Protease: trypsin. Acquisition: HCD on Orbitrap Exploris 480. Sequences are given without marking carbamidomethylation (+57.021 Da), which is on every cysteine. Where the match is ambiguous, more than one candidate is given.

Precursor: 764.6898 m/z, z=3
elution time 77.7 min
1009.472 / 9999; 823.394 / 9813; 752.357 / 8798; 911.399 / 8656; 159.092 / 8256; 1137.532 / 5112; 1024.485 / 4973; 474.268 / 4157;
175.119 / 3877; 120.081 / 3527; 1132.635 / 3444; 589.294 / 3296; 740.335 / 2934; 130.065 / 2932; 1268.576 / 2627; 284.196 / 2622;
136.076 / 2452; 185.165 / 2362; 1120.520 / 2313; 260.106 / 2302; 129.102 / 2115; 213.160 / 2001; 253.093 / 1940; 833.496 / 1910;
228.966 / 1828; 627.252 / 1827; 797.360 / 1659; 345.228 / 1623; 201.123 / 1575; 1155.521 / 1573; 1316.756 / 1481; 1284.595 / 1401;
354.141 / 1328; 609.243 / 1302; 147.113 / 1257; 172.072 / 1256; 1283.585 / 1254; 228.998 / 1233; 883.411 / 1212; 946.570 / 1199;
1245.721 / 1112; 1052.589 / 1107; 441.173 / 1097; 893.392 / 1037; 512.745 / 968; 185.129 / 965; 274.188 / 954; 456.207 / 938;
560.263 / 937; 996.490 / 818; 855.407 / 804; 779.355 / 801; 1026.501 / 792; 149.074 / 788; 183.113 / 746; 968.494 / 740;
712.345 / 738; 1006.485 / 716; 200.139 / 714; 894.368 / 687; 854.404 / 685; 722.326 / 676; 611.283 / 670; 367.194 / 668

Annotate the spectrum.
y(1) +R = 175.119, y(2) +V = 274.188, y(3) +A = 345.228, y(4) +E = 474.268, y(5) +D = 589.294, y(6) +Y = 752.357, y(7) +A = 823.394, y(8) +W = 1009.472, y(9) +Q = 1137.532, y(10) +M = 1268.576, b(2) +DH = 253.093, b(3) +T = 354.141, b(4) +S = 441.173, b(5) +W = 627.252, b(6) +L = 740.335, b(7) +G = 797.360, b(8) +N = 911.399, b(8)^2 = 456.207, b(9) +I = 1024.485, b(9)^2 = 512.745, b(10) +M = 1155.521, b(11) +Q = 1283.585, y(9)-H2O^2 = 560.263, b(5)-H2O = 609.243, b(6)-H2O = 722.326, b(7)-H2O = 779.355, b(8)-H2O = 893.392, b(8)-NH3 = 894.368, a(6) = 712.345, a(8) = 883.411, a(9) = 996.490, int(GN) = 172.072, int(MQ) = 260.106, immonium Y = 136.076, immonium W = 159.092, b(11) isotope = 1284.595

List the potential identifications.
DHTSWLGNIMQWAYDEAVR (prob. 0.99)

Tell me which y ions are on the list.
y1, y2, y3, y4, y5, y6, y7, y8, y9 and y10.

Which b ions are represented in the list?
b2, b3, b4, b5, b6, b7, b8, b9, b10 and b11.

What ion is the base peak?
m/z 1009.472 = y(8); the last 8 residues (WAYDEAVR), charge 1+.